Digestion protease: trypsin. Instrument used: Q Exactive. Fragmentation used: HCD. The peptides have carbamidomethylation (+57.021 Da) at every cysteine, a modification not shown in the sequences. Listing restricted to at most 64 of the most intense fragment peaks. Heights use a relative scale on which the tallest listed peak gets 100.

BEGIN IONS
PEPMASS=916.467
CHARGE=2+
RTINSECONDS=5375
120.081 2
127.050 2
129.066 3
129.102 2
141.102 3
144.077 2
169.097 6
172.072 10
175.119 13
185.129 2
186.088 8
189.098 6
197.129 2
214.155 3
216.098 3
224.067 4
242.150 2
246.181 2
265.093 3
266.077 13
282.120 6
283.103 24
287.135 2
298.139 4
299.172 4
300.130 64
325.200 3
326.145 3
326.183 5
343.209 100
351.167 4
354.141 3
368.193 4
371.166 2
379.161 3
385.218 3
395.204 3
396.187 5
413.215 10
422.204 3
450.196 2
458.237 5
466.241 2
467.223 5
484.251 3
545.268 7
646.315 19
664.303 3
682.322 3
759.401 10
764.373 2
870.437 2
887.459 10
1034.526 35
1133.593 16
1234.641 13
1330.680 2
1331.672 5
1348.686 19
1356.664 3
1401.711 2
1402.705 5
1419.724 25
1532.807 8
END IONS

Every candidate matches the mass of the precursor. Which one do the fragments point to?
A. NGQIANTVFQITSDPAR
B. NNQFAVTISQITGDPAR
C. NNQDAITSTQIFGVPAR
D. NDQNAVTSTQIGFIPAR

NGQIANTVFQITSDPAR, choice A. The counts of b and y ions that match are 17 for A, 3 for B, 2 for C and 2 for D.

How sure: 0.99
Assignments:
- 120.081: immonium F
- 141.102: int PA-CO
- 144.077: a2
- 169.097: int PA
- 172.072: b2
- 175.119: y1
- 185.129: int IA
- 186.088: int GQ
- 214.155: int QI-CO
- 216.098: int NT
- 242.150: int QI
- 282.120: b3-H2O
- 283.103: b3-NH3
- 287.135: int ANT
- 299.172: int GQI
- 300.130: b3
- 325.200: y3-H2O
- 326.183: y3-NH3
- 343.209: y3
- 385.218: a4
- 395.204: b4-H2O
- 396.187: b4-NH3
- 413.215: b4
- 458.237: y4
- 466.241: b5-H2O
- 467.223: b5-NH3
- 484.251: b5
- 545.268: y5
- 646.315: y6
- 682.322: b7-NH3
- 759.401: y7
- 870.437: y8-NH3
- 887.459: y8
- 1034.526: y9
- 1133.593: y10
- 1234.641: y11
- 1330.680: y12-H2O
- 1348.686: y12
- 1401.711: y13-H2O
- 1402.705: y13-NH3
- 1419.724: y13
- 1532.807: y14